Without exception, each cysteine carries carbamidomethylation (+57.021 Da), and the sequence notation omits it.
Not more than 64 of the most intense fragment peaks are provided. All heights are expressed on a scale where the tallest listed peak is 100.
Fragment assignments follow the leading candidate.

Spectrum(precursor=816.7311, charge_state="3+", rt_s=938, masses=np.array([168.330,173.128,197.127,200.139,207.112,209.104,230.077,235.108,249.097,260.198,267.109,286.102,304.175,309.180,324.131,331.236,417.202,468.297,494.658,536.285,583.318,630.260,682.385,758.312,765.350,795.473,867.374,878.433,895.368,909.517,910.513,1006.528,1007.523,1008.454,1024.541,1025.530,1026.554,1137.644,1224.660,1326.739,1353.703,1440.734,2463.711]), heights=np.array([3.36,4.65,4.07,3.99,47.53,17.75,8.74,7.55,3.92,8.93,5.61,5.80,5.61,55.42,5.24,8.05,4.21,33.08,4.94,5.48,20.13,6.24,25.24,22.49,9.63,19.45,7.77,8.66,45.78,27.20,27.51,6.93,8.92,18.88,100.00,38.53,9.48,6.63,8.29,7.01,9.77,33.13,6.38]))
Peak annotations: 260.198 y2 +IK; 331.236 y3 +A; 468.297 y4 +H; 583.318 y5 +D; 682.385 y6 +V; 795.473 y7 +I; 909.517 y8 +N; 1024.541 y9 +N(deam); 1224.660 y11 +SI; 1353.703 y12 +E; 1440.734 y13 +S; 235.108 b2 +AY; 630.260 b5 +EHE; 758.312 b6 +Q; 895.368 b7 +H; 1008.454 b8 +I; 1006.528 y9-H2O; 1007.523 y9-NH3; 207.112 a2; 867.374 a7; 209.104 int HA; 230.077 int N(deam)N; 249.097 int EH-H2O; 267.109 int EH; 324.131 int DHA; 417.202 int ISES; 910.513 y8 iso1
Best hit: AYEHEQHISESIN(deam)NIVDHAIK, probability 0.75; or AYEHEQHISESINN(deam)IVDHAIK, probability 0.20
Positional isomers that this scan does not fully resolve.
From protein: Bacterial non-heme ferritin (ftnA, P52093)
Residues: 90-110
Taxon: Helicobacter pylori
Observed mass: 2447.171 Da

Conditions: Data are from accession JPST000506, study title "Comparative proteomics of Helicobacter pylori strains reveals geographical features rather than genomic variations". The sample: organism: Helicobacter pylori. The digesting enzyme was trypsin.